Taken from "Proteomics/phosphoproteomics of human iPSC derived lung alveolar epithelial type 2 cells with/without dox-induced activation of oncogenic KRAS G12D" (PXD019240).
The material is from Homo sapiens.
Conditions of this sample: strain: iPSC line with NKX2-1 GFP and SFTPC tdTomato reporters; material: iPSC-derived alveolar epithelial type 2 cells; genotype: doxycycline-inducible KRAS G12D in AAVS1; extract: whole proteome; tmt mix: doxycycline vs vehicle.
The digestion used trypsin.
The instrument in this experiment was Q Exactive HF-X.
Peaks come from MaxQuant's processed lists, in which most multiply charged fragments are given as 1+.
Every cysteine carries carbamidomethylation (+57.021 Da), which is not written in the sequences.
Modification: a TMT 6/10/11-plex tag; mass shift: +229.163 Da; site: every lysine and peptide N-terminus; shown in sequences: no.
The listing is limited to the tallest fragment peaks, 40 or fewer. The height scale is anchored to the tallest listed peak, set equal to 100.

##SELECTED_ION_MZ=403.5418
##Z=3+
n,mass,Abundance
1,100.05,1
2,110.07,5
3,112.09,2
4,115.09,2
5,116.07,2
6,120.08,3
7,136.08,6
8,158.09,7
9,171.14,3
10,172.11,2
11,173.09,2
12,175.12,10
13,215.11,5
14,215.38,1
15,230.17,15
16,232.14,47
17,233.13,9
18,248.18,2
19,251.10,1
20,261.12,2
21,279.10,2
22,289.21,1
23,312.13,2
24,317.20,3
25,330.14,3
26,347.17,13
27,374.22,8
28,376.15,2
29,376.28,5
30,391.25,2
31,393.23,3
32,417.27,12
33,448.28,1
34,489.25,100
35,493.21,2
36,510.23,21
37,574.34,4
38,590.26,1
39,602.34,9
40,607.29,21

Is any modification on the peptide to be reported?
The answer is no.

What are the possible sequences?
SGDLPYDGR (0.99)

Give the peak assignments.
489.25	b3
232.14	y2
607.29	y5
510.23	y4
230.17	tag ion
347.17	y3
175.12	y1
602.34	b4
233.13	internal-PY-CO
374.22	b2
158.09	y1-NH3
136.08	Y immonium
215.11	y2-NH3
574.34	a4
317.20	b1
330.14	y3-NH3
112.09	R-NH3 immonium
376.15	internal-PYD
261.12	internal-PY
279.10	internal-YD
493.21	y4-NH3
590.26	y5-NH3
289.21	a1

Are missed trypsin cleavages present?
No.